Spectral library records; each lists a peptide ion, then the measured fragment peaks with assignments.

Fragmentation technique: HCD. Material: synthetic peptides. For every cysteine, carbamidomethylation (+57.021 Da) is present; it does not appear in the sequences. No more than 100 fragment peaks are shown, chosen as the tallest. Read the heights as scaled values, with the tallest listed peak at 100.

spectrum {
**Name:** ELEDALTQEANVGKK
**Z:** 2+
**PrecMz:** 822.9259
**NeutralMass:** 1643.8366
129.102/1 y1-H2O
147.113/3 y1
178.220/1
215.139/2 a2
225.123/1 b2-H2O
243.134/2 b2
315.145/1
332.228/6 y3
354.165/1 b3-H2O
372.179/1 b3
377.168/1
429.198/1 internal LEDA
431.299/2 y4
469.194/3 b4-H2O
487.204/2 b4
530.245/1 a5
540.233/4 b5-H2O
542.283/1
545.341/2 y5
558.240/7 b5
579.828/3 y11 2+
616.379/5 y6
630.313/1
632.298/1
633.340/6
637.344/6 y12 2+
643.329/2 a6
665.819/3
671.326/6 b6
694.327/2
695.340/1
701.861/8 y13 2+
709.353/1
722.358/1
745.417/4 y7
754.368/2 b7-H2O
758.402/3 y14 2+
772.372/2 b7
783.437/1
790.407/1
790.880/1
794.870/1
800.413/1
800.924/2
801.393/2
804.400/4
804.914/3
805.404/6
806.372/1
813.388/5
813.921/100 prec-H2O 2+
814.609/1
814.897/6
873.479/7 y8
900.440/1 b8
974.529/19 y9
1029.474/1 b9
1087.611/6 y10
1158.649/3 y11
1269.593/1
1273.665/4 y12
1295.621/1 b12-H2O
1313.631/4 b12
1330.636/1
1402.721/1 y13
}
Assignment confidence: 99%

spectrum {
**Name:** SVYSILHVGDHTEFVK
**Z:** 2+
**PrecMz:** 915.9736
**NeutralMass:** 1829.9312
129.102/9 y1-H2O
136.076/12 imm Y
147.113/12 y1
147.422/12
159.092/10
159.112/7 a2
175.119/7
187.108/7 b2
246.181/8 y2
249.122/7
258.973/7
262.809/7
267.279/7
276.134/9
346.178/8
371.234/7
390.954/7
393.252/13 y3
419.193/21 b4-H2O
420.493/8
422.551/7
437.205/9 b4
532.277/30 b5-H2O
550.288/11 b5
553.285/8
583.421/7
584.790/11 y10 2+
587.516/7
623.338/11 y5
645.357/6 b6-H2O
671.808/7
691.832/7
701.841/7
714.349/7
719.855/16 b13 2+
727.867/10
728.373/10
730.728/8
741.392/14 y13 2+
760.398/21 y6
764.381/7
772.443/6
779.391/8
779.890/10
784.372/6 b14-H2O 2+
784.875/12 b14-H2O 2+ isotope
786.346/6
793.388/37 b14 2+
795.536/7
800.431/21 b7
822.925/23 y14 2+
842.918/31 b15 2+
843.421/53 b15 2+ isotope
850.872/7
851.924/9
858.454/16
880.411/9
883.953/14
884.441/13
887.944/31
893.963/7
898.470/7
898.948/7
899.498/33 b8
906.960/67 prec-H2O 2+
907.472/100 prec-NH3 2+
908.451/8
932.449/54 y8
1017.878/8
1031.515/31 y9
1047.237/8
1071.552/19 b10
1072.554/22 b10 isotope
1168.570/49 y10
1180.496/7
1208.613/8 b11
1227.552/7
1263.632/7 y11-H2O
1268.573/14
1276.265/6
1281.663/23 y11
1282.666/27 y11 isotope
1309.630/7
1316.615/7
1317.650/7
1369.745/14
1382.654/13
1387.598/8
1394.755/7 y12
1401.018/7
1403.646/7
1411.709/7
1438.693/10 b13
1454.739/7
1455.734/14
1492.858/7
1587.831/8
1589.695/8
1597.265/7
1761.074/7
}
Assignment confidence: 99%

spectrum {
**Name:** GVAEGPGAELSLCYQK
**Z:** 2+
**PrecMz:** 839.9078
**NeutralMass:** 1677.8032
102.662/1
114.093/1
122.052/2
122.377/1
127.886/1
128.495/1
129.079/1
129.102/4 a2
129.794/1
130.170/1
147.113/2 y1
147.391/4
147.403/3
147.409/3
147.415/5
147.427/5
147.433/3
157.096/5 b2
162.409/1
178.217/7
182.203/3
185.882/2
186.179/3
200.086/3
201.087/4 internal AE
228.133/10 b3
228.385/3
258.108/3 internal AEG
269.056/3
275.171/4 y2
317.474/3
322.064/3
325.819/3
329.180/3 a4
333.254/3
355.160/3 internal AEGP
357.176/6 b4
365.217/6
404.325/3
414.197/6 b5
416.658/3
421.953/3
438.235/4 y3
515.292/3
583.323/11
598.265/10 y4
618.355/5
633.312/21 y11 2+
639.310/5 b8
653.860/3
654.362/6
661.822/25 y12 2+
683.141/3
694.273/3
695.363/8
711.347/6 y5
726.342/8 y13 2+
730.387/18
730.878/100
731.441/6
752.862/3 y14-H2O 2+
755.416/3
761.864/20 y14 2+
798.380/10 y6
817.405/3
830.509/3
830.898/12 prec-H2O 2+
911.462/10 y7
997.515/3
999.645/3
1025.497/7
1040.515/14 y8
1063.519/3
1095.558/7
1096.536/20
1111.542/5 y9
1265.620/30 y11
1322.640/24 y12
1324.969/3
1363.682/4
1451.666/5 y13
1461.869/3
1557.325/3
1640.651/4
}
Assignment confidence: 99%

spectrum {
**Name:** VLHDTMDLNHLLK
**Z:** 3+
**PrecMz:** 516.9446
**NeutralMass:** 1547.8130
110.071/6 imm H
129.102/7 y1-H2O
130.086/4 y1-NH3
147.113/10 y1
185.165/25 a2
213.160/12 b2
228.134/2 internal LN
251.150/2 internal LH
253.093/3 internal HD
255.673/2 y4 2+
260.197/5 y2
311.171/2
312.694/3 y5 2+
335.172/3
350.218/9 b3
360.723/1 y6-NH3 2+
369.237/15 y6 2+
373.281/3 y3
378.224/2
406.683/5 b7 2+
426.748/3 y7 2+
440.223/2
440.553/4
446.227/99 y11 3+
465.245/3 b4
482.700/2
483.922/27 y12 3+
492.268/2 y8 2+
497.929/2
502.270/1
505.265/6
507.260/4
510.340/6 y4
510.941/11 prec-H2O 3+
511.271/21 prec-NH3 3+
538.275/1
539.241/4
542.794/5 y9 2+
566.291/3 b5
574.779/2
588.777/9 b10 2+
591.797/2 y10-NH3 2+
595.784/5
600.212/4
600.307/20 y10 2+
604.790/2
623.305/1
624.382/9 y5
631.320/2
645.318/18 b11 2+
659.831/7 y11-H2O 2+
668.837/100 y11 2+
676.369/2
687.863/1
693.348/1 b12-NH3 2+
697.333/2 b6
701.860/17 b12 2+
710.865/4
713.290/2
717.356/2
717.860/2
718.350/1
725.379/11 y12 2+
730.370/1
737.467/4 y6
812.360/13 b7
852.492/6 y7
894.465/1
925.444/2 b8
1039.487/2 b9
1084.576/2 y9
1199.604/1 y10
}
Assignment confidence: 99%